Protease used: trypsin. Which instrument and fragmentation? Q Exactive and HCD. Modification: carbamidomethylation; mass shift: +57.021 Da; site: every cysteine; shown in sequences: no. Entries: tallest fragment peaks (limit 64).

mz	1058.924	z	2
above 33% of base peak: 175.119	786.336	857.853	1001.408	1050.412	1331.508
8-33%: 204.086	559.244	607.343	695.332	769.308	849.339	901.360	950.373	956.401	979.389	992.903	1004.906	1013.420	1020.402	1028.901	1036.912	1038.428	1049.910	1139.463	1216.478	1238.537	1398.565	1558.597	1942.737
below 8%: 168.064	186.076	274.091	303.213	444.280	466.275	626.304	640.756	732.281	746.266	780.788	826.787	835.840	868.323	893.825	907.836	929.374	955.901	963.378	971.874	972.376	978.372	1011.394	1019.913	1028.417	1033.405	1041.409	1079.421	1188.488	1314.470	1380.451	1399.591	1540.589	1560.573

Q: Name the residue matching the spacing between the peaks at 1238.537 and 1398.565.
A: Gap of 160.028 observed, consistent with residue mass 160.031 for cysteine (C) with carbamidomethylation.

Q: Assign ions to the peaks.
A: 175.119 (y1 +R), 303.213 (y2 +K), 466.275 (y3 +Y), 626.304 (y4 +C), 786.336 (y5 +C), 901.360 (y6 +D), 1038.428 (y7 +H), 1139.463 (y8 +T), 1238.537 (y9 +V), 1398.565 (y10 +C), 1558.597 (y11 +C), 857.853 (y12^2+ +R), 1001.408 (y15^2+ +ATD), 559.244 (b5), 978.372 (b8 +CCV), 1079.421 (b9 +T), 1216.478 (b10 +H), 1331.508 (b11 +D), 746.266 (b12^2+ +C), 1942.737 (b15 +CYK), 971.874 (b15^2+), 769.308 (y5-17), 1020.402 (y7-18), 1540.589 (y11-18), 849.339 (y12-17^2+), 992.903 (y15-17^2+), 1314.470 (b11-17), 950.373 (a8), 1188.488 (a10), 1049.910 (parent-18^2+), 1050.412 (parent-17^2+), 972.376 (b15^2+ M+1)

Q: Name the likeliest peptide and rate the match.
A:
* DATDRCCVTHDCCYKR - very high

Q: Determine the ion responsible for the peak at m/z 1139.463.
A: Peak m/z 1139.463 -> y8: the last 8 residues (THDCCYKR), charge 1+.

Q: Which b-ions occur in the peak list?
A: b5, b8, b9, b10, b11, b12 and b15.

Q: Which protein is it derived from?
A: Phospholipase A2, membrane associated (PLA2G2A, P14555), residues 58 to 73.

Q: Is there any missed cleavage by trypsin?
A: No cut occurred after R5 and K15, so the count is 2.